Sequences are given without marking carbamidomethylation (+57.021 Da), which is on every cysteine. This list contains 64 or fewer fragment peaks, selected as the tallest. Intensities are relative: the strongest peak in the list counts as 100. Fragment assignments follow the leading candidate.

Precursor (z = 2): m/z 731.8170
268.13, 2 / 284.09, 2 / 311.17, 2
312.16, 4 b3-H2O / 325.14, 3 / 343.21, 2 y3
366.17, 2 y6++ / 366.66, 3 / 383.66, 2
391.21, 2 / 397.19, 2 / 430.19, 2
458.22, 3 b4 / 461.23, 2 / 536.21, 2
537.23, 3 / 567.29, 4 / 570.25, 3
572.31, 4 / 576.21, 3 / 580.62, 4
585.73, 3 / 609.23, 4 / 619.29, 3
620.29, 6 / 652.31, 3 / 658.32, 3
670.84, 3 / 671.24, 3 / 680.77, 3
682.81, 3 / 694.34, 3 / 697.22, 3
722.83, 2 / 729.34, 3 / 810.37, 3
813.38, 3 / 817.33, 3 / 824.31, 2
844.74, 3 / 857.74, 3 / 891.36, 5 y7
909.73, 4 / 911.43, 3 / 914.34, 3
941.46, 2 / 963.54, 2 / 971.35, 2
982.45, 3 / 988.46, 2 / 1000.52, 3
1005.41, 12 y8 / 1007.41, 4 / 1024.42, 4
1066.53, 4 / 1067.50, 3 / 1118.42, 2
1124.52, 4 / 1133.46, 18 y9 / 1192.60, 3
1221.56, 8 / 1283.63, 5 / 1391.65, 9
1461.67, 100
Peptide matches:
#1 DTLQNCCPMPAR | highly likely
Modifications: only the fixed ones; Calculated mass: 1461.6163 Da; Explained intensity: 14%; Backbone bonds with an ion: 5 of 11; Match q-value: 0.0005; Precursor neutral mass: 1461.619 Da; Stretches of unproven order: D1-L3, C7-M9, P10-R12

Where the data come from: Source species: Mus musculus. Recorded for this sample: material: sperm from caudal epididymis; time: 8 weeks old; multiplexed genotypes: Tmem232 knockout and wild type. Digestion was done with trypsin. Instrument for these spectra: timsTOF Pro. Charge deconvolution was applied to those fragments whose charge was readable.